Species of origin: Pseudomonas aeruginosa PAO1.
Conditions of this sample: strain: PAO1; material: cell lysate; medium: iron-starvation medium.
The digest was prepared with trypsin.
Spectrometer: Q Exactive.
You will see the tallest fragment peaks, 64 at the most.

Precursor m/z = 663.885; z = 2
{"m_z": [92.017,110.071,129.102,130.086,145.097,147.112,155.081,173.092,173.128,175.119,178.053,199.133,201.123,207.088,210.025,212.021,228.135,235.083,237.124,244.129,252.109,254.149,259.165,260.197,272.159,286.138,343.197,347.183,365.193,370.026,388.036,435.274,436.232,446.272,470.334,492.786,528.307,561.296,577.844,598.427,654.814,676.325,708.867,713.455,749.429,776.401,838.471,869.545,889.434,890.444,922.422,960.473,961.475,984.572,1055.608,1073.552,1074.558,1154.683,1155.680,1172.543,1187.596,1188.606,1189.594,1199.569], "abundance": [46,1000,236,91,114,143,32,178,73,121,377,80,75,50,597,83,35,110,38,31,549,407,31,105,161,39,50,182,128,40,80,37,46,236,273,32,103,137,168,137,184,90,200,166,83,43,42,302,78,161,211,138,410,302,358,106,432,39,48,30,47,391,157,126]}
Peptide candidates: {"ATVADGVDKPLLK": 0.99}
Modifications: none | Chemical formula: C59H103N15O19 | Intensity explained: 33% | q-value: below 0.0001 | Protein: Probable oxidoreductase (PA1833, Q9I2R2) | Taxon: Pseudomonas aeruginosa | Neutral mass: 1325.755 Da | Stretches of unproven order: A1-T2, G6-V7, P10-L11
Assigned peaks: b3-H2O = 254.149; y10 = 1055.608; y8 = 869.545; y9 = 984.572; y4 = 470.334; y1-H2O = 129.102; b2 = 173.092; y11++ = 577.844; y6 = 713.455; b3 = 272.159; y1 = 147.112; y5 = 598.427; a2 = 145.097; y2 = 260.197; y10++ = 528.307; y1-NH3 = 130.086; b4 = 343.197; y11 isotope = 1155.680; int(VAD) = 286.138; y11 = 1154.683; y8++ = 435.274; b2-H2O = 155.081; y9++ = 492.786
Probably co-isolated: HNLANVDDASLR [z=2] - y1 = 175.119; b2 = 252.109; b3 = 365.193; b4 = 436.232; y4 = 446.272; y5 = 561.296; y6 = 676.325; y8 = 889.434; y9 = 960.473; y10 = 1073.552; y11 = 1187.596